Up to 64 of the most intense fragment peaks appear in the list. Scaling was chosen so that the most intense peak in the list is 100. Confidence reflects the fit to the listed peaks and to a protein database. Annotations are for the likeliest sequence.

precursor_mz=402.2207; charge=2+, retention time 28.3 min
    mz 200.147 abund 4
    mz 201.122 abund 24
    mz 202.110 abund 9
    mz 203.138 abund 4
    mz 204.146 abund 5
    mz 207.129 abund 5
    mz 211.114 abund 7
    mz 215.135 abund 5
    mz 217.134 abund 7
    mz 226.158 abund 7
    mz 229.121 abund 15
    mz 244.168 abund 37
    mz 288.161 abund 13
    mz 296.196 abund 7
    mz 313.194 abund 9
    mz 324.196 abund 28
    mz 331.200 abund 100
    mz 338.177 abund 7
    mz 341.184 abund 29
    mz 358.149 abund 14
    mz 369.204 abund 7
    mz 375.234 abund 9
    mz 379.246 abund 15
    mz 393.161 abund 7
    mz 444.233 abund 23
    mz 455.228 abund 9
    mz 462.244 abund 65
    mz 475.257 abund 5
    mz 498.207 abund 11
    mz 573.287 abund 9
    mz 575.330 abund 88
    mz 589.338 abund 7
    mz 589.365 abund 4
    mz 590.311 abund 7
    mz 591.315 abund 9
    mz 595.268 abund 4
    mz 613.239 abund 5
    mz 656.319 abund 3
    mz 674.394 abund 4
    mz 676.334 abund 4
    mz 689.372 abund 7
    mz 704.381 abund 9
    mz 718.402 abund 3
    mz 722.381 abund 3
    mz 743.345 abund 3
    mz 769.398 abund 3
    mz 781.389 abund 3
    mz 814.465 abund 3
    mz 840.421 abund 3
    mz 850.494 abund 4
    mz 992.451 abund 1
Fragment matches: y2 +PK 244.168, y3 +S 331.200, y4 +M 462.244, y5 +L 575.330, y5^2 288.161, y6 +V 674.394, b2 +EV 229.121, y2-H2O 226.158, y3-H2O 313.194, y4-H2O 444.233, b2-H2O 211.114, b3-H2O 324.196, b4-H2O 455.228, a2 201.122
Match: EVLMSPK
Estimated confidence: 0.99
Competing matches: none
Chemical formula: C35H62N8O11S; Theoretical neutral mass: 802.4259 Da; Precursor error: +1.2 ppm; Share of listed intensity explained: 64%; Order not fixed by the main ion series: P6-K7

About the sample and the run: Taxon: Oncorhynchus mykiss. Sample details: material: posterior intestinal mucosa; treatment: Yersinia ruckeri biotype 2 (A7959-11) bath exposure; time: 3 days post exposure; extract: FASP tryptic digest. The digestion used trypsin. Mass spectrometer used: TripleTOF 5600.